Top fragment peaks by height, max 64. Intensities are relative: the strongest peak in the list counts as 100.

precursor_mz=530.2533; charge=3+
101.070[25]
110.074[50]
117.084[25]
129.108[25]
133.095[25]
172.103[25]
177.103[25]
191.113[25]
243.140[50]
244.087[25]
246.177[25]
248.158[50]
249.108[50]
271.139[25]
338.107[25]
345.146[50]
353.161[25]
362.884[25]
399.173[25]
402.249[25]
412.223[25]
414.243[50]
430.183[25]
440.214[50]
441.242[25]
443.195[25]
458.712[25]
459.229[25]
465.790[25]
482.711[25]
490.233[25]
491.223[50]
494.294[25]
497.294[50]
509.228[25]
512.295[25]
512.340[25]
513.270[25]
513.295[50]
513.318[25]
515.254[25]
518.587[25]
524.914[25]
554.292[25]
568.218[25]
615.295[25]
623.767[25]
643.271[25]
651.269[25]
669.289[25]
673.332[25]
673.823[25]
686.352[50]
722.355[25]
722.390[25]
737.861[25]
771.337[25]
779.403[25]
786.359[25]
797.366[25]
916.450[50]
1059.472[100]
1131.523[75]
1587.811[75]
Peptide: (+57.02)-ADTINTTEATHETK (70%); alternatively something unlisted (30%)
Measured neutral mass: 1587.738 Da
Marked peaks: 248.158 [y2] | 615.295 [y5] | 686.352 [y6] | 916.450 [y8] | 458.712 [y8²⁺] | 509.228 [y9²⁺] | 1131.523 [y10] | 244.087 [b2] | 345.146 [b3] | 673.332 [b6] | 669.289 [y6-NH3] | 797.366 [y7-H2O] | 722.355 [y13-NH3²⁺] | 440.214 [b4-H2O] | 101.070 [a1] | 110.074 [imm H]

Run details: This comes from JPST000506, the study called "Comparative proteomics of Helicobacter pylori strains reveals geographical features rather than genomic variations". Experimental condition: organism: Helicobacter pylori. Enzyme used for proteolysis: trypsin.